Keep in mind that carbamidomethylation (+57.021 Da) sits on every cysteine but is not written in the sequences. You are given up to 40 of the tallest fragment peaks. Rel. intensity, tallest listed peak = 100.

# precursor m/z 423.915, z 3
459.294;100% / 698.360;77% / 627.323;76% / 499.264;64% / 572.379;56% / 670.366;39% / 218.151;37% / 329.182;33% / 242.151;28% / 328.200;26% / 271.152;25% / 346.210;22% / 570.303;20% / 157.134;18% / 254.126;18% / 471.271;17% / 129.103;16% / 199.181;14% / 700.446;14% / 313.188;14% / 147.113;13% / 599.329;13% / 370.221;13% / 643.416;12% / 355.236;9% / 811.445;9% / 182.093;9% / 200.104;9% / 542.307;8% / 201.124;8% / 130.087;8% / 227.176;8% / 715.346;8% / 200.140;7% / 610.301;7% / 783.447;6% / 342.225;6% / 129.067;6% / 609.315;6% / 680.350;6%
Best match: NRVEAGALLQAK
Posterior probability: 99%
Monoisotopic mass: 1268.7201 Da
Matched intensity: 94%
Backbone bonds with an ion: 10 of 11
Protein: Phakinin (BFSP2, Q13515)
Position in protein: 286-297
Taxon: Homo sapiens
Residues whose order the peaks leave open: N1-R2
Labelled peaks: 459.294 = y4; 698.360 = b7; 627.323 = b6; 499.264 = b4; 572.379 = y5; 670.366 = a7; 218.151 = y2; 329.182 = y3-NH3; 242.151 = int LQ; 328.200 = y3-H2O; 271.152 = b2; 346.210 = y3; 570.303 = b5; 254.126 = b2-NH3; 471.271 = a4; 129.103 = y1-H2O; 199.181 = int LL-CO; 313.188 = int LQA; 147.113 = y1; 599.329 = a6; 370.221 = b3; 643.416 = y6; 355.236 = int LLQ; 811.445 = b8; 200.104 = int QA; 542.307 = a5; 201.124 = y2-NH3; 130.087 = y1-NH3; 227.176 = int LL; 200.140 = y2-H2O; 610.301 = b6-NH3; 783.447 = a8; 342.225 = a3; 129.067 = int AG; 609.315 = b6-H2O; 680.350 = b7-H2O

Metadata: The sample was prepared from Homo sapiens. Peptides were produced with trypsin as the protease. Fragmentation | HCD.